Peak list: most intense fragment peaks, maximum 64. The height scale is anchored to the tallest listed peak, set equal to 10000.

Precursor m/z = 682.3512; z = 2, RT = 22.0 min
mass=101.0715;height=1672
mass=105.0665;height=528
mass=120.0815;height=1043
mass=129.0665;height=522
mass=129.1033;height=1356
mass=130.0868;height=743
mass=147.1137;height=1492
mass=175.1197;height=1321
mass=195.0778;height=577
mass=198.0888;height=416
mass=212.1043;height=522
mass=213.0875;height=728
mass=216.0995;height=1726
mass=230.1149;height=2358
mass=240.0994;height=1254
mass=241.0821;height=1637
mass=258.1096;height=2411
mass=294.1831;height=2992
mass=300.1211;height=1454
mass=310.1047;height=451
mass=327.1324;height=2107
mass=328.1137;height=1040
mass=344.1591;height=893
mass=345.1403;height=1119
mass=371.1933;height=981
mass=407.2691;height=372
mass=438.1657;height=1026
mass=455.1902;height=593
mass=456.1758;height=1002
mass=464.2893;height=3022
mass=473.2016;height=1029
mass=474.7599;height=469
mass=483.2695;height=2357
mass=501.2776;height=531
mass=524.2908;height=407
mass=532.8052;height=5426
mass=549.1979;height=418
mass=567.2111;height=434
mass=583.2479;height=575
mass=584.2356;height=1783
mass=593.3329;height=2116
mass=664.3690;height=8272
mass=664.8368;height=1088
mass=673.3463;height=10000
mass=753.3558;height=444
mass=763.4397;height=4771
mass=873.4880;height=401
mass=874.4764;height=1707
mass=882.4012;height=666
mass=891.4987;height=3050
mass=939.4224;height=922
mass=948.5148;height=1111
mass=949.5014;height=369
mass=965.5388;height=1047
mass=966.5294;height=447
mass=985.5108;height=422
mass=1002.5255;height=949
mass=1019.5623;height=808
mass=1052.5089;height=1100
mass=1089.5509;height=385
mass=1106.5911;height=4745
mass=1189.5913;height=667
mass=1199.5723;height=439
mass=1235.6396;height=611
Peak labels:
- y(1), 147.1137
- y(2), 294.1831
- y(3), 407.2691
- y(4), 464.2893
- y(5), 593.3329
- y(6), 664.3690
- y(7), 763.4397
- y(8), 891.4987
- y(9), 1019.5623
- y(10), 1106.5911
- y(11), 1235.6396
- b(2), 258.1096
- b(3), 345.1403
- b(4), 473.2016
- y(1)-H2O, 129.1033
- y(1)-NH3, 130.0868
- y(8)-H2O, 873.4880
- y(8)-NH3, 874.4764
- y(9)-NH3, 1002.5255
- y(9)-H2O²⁺, 501.2776
- b(2)-H2O, 240.0994
- b(2)-NH3, 241.0821
- b(3)-H2O, 327.1324
- b(3)-NH3, 328.1137
- b(4)-H2O, 455.1902
- b(4)-NH3, 456.1758
- b(5)-H2O, 583.2479
- b(5)-NH3, 584.2356
- b(7)-H2O, 753.3558
- b(8)-H2O, 882.4012
- b(9)-H2O, 939.4224
- b(10)-H2O, 1052.5089
- b(11)-H2O, 1199.5723
- a(1), 101.0715
- a(2), 230.1149
- precursor-H2O²⁺, 673.3463
- internal SQ-H2O, 198.0888
- internal SQ, 216.0995
- internal SQQ, 344.1591
- internal AEGL, 371.1933
- F immonium, 120.0815
Top candidate: QESQQVAEGLFK
Certainty: confident
Mods: none; Formula: C59H94N16O21; Calculated mass: 1362.6779 Da; Error: +7.3 ppm; From protein: Bacterial extracellular solute-binding protein (DEACI_0577, A0A8S0XBP5); Location: 247-258; Species: Acididesulfobacillus acetoxydans; Measured neutral mass: 1362.688 Da; Order not fixed by the main ion series: none

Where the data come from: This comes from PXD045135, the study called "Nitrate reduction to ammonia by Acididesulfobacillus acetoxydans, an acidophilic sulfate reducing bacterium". The sample was obtained from Acididesulfobacillus acetoxydans. Experimental condition: strain: DSM 29876; material: cells; medium: anoxic basal medium with glycerol and yeast extract; time: mid-exponential phase; treatment: nitrate as electron acceptor (20 mM nitrate). The enzyme used for digestion was trypsin. Run on Orbitrap Exploris 480, fragmented with HCD.